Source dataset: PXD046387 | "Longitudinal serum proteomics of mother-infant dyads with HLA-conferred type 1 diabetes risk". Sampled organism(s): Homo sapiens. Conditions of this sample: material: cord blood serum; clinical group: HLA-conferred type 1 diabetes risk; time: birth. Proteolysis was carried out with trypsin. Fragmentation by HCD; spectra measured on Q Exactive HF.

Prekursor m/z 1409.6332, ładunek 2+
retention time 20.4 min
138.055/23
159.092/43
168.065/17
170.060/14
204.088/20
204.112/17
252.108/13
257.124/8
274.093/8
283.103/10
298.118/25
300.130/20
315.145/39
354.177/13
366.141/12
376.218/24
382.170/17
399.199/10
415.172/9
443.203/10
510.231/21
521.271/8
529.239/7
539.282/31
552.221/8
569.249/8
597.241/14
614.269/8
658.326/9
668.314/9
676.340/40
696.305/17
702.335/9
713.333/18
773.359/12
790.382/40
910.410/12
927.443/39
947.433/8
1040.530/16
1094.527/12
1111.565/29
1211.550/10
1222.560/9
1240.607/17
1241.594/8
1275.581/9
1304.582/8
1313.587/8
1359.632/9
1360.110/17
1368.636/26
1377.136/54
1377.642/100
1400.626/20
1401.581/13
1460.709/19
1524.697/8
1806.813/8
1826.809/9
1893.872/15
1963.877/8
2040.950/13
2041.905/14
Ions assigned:
m/z 159.092: immonium W
m/z 252.108: internal HN
m/z 257.124: internal QQ
m/z 298.118: b2-NH3
m/z 300.130: internal QGN
m/z 315.145: b2
m/z 376.218: y3
m/z 399.199: internal QGNV
m/z 415.172: internal NHY
m/z 443.203: b3
m/z 521.271: y4-H2O
m/z 539.282: y4
m/z 597.241: b5-NH3
m/z 614.269: b5
m/z 658.326: y5-H2O
m/z 676.340: y5
m/z 696.305: b6-NH3
m/z 713.333: b6
m/z 773.359: y6-NH3
m/z 790.382: y6
m/z 910.410: y7-NH3
m/z 927.443: y7
m/z 947.433: b8
m/z 1040.530: y8
m/z 1094.527: y9-NH3
m/z 1111.565: y9
m/z 1240.607: y10
m/z 1377.136: p-CH4SO++
m/z 1377.642: p-CH4SO++ isotope
m/z 1400.626: p-NH3++
m/z 1460.709: y12-CH4SO
m/z 1524.697: y12
m/z 1893.872: y16-CH4SO
m/z 1963.877: b17-CH4SO
Ranking:
  WQQGNVFSC(cam)SVM(ox)HEALHNHYTQK via the M+1 peak	90%
Elemental formula: C122H177N37O37S2 | Measured neutral mass: 2817.252 Da (M+1 peak) | Order taken from the database: W1-Q2, G4-N5, F7-S8, C9-V11, M12-H13, T21-K23